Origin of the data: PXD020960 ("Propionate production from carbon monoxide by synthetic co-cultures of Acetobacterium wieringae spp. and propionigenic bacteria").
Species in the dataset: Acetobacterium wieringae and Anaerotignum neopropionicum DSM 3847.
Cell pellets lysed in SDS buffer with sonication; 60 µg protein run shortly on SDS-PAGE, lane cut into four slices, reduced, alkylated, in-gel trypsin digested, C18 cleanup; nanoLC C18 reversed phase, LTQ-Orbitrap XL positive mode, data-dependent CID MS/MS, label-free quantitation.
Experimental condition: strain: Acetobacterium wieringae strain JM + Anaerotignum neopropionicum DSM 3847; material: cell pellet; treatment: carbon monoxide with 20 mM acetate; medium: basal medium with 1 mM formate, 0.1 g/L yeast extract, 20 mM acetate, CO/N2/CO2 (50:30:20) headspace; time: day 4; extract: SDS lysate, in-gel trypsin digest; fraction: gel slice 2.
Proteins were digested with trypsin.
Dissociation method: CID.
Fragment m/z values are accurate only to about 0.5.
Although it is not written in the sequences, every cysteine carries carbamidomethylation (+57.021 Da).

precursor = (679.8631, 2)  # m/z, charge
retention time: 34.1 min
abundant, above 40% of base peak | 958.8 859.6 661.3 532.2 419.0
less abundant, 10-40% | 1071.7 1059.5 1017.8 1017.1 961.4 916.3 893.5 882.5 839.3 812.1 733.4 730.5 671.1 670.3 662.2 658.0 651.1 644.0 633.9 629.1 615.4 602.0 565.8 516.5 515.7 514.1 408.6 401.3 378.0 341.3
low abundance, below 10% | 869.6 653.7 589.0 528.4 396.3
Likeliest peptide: ADLTVEDVDLIR
Probability correct: 0.99
PTMs: none | Theoretical neutral mass: 1357.7089 Da | Precursor error: +2.0 ppm | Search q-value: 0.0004 | Stretches of unproven order: A1-L3, V8-L10, I11-R12
Peaks accounted for: 615.4: y5, 730.5: y6, 859.6: y7, 958.8: y8, 1059.5: y9, 1071.7: b10, 401.3: b4 or y3, 671.1: prec-H2O(2+)